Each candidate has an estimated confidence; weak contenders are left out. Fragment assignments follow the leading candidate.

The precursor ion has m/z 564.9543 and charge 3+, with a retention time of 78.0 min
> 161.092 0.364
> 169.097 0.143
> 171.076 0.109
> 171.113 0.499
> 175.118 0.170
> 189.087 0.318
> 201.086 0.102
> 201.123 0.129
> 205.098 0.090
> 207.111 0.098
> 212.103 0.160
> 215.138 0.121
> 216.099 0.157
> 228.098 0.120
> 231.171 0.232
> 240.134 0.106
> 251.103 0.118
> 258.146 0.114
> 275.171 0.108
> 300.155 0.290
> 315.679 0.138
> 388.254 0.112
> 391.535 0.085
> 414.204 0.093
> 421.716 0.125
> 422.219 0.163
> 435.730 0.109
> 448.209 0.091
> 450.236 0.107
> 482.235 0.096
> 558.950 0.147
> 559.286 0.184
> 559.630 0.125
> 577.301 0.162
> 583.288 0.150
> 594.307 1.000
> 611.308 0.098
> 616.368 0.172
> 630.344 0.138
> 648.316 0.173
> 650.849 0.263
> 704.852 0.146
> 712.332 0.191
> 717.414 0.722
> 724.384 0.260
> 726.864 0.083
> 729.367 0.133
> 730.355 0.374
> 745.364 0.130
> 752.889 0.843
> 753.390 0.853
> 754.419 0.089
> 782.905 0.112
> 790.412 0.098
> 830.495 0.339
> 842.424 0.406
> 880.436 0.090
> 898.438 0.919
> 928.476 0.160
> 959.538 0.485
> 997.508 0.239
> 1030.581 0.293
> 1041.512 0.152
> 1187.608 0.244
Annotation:
| m/z | ion |
|---|---|
| 577.301 | y5+ |
| 1187.608 | y10+ |
| 594.307 | y10++ |
| 650.849 | y11++ +I |
| 724.384 | y12++ +F |
| 752.889 | y13++ +G |
| 189.087 | b2+ +ST |
| 258.146 | y2-H2O+ |
| 171.076 | b2-H2O+ |
| 228.098 | b3-H2O+ |
| 161.092 | a2+ |
| 558.950 | parent-H2O+++ |
| 559.286 | parent-NH3+++ |
| 753.390 | y13++ 13C |
Possible peptides: {"STGFIPIREDFGPEK": 0.90}
PTMs: none
Formula: C77H117N19O24
Monoisotopic mass: 1691.8519 Da
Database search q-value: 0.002
Observed mass: 1691.841 Da
Likely also present: VAEITDLIQK (2+), giving b2+ 171.113, y2+ 275.171, b3+ 300.155, y3+ 388.254, y5+ 616.368, y6+ 717.414, y7+ 830.495, y8+ 959.538, y9+ 1030.581

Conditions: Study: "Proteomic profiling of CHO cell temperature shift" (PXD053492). The sample analysed here came from Cricetulus griseus. Sample conditions: strain: CHO-K1 (monoclonal antibody producing); material: cells; medium: SFM-II; treatment: 37 °C (no shift). Digestion: trypsin. Instrument used: Orbitrap Eclipse. Fragmentation used: HCD.